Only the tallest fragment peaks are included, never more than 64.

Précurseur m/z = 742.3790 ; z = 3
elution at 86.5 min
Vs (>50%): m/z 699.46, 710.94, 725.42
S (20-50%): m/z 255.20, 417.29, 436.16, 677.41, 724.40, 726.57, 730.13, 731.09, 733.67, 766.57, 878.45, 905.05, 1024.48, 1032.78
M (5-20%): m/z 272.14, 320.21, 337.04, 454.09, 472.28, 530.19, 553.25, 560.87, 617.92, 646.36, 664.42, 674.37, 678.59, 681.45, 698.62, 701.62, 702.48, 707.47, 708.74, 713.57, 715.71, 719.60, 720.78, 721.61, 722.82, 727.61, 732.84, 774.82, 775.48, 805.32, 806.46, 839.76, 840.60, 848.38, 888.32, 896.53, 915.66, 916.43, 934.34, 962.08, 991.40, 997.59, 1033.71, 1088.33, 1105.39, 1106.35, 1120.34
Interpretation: VIM(+15.99)GEEVEPVGLMTGSGVVGVK with a sodium ion in place of a proton (+21.982 Da); the site is not settled (35%)
Precursor neutral mass: 2224.115 Da
Identified fragments: 905.05 -> y18++, 417.29 -> b4, 553.25 -> y12++, 934.34 -> y10, 962.08 -> b19++, 646.36 -> b12++

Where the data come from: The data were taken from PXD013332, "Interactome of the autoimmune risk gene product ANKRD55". Organism of origin: Homo sapiens. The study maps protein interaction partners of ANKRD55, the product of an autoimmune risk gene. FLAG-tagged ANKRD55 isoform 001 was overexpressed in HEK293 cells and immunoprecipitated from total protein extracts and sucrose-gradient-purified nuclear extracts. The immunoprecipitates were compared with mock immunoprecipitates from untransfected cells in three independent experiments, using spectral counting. Conditions of this sample: strain: HEK293; material: cells; genotype: overexpression of FLAG-ANKRD55 isoform 001; extract: total protein extract, FLAG immunoprecipitate; method: nanoLC-MS/MS, LTQ Orbitrap XL, DDA CID. Proteolysis: trypsin. Spectra were acquired by CID fragmentation. Fragments were measured at unit resolution, so match them within 0.5 m/z.